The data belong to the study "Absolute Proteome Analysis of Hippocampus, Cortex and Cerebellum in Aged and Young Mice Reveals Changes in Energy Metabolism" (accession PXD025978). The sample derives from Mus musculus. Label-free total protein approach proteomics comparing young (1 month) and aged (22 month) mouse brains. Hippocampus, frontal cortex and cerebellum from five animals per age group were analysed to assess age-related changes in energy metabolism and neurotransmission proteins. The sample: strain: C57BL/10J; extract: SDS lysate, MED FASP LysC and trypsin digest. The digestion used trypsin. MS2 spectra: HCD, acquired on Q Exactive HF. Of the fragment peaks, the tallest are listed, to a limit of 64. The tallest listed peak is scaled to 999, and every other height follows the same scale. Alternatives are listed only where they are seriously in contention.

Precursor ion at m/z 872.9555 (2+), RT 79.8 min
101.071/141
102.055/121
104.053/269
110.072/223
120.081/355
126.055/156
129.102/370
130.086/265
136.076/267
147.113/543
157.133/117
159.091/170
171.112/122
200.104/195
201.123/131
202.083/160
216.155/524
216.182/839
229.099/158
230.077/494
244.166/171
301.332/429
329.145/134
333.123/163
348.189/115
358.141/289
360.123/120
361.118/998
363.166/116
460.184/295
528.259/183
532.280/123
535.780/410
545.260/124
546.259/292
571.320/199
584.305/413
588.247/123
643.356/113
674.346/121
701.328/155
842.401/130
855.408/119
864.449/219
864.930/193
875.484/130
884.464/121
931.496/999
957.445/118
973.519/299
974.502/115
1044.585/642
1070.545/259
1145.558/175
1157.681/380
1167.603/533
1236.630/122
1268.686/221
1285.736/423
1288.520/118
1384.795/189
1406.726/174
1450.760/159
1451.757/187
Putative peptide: NDMVQLLGPRPFTEK
Probability: 99%
Close rivals: none close
Formula: C77H125N21O23S
Calculated mass: 1743.8978 Da
Precursor mass error: -0.8 ppm
Intensity explained: 48%
Cleavages seen: 7 of 14
From protein: Mitochondrial inner membrane m-AAA protease component AFG3L2 (Afg3l2, Q8JZQ2)
Location: 738-752
Protein's organism: Mus musculus
Residues the ladder does not order: N1-D2, G8-E14
Labelled peaks:
101.071  imm(Q)
102.055  imm(E)
104.053  imm(M)
120.081  imm(F)
129.102  y1-H2O
130.086  y1-NH3
147.113  y1
171.112  int. LG
202.083  a2
230.077  b2
333.123  a3
361.118  b3
460.184  b4
588.247  b5
643.356  y11^2
701.328  b6
864.449  prec-NH3^2
931.496  y8
1044.585  y9
1157.681  y10
1268.686  y11-NH3
1285.736  y11
1384.795  y12
1451.757  b13-H2O